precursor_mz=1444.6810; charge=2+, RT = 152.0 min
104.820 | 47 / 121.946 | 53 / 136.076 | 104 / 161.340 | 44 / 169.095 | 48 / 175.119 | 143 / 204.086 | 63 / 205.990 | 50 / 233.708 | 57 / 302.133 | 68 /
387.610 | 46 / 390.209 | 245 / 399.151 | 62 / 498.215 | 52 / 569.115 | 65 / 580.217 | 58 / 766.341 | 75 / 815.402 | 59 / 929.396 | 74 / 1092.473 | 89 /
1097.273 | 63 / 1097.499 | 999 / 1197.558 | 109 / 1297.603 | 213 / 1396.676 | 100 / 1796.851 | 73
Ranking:
1. TAEDYLGENVTEAVVTVPAYFNDSQR (0.90)
Elemental formula: C126H190N32O46 | Calculated mass: 2887.3512 Da | Error: -1.3 ppm | Bond coverage: 10 of 25 | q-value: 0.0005
Fragment assignments: 1097.499: y9, 390.209: y3, 1297.603: y11, 175.119: y1, 136.076: immonium Y, 1396.676: y12, 1092.473: b10, 766.341: y6, 929.396: y7, 1796.851: y16, 302.133: b3, 399.151: b4-H2O, 580.217: b5, 169.095: int PA

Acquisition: Protein digestion was performed with trypsin. Fragmentation by HCD; spectra measured on Q Exactive.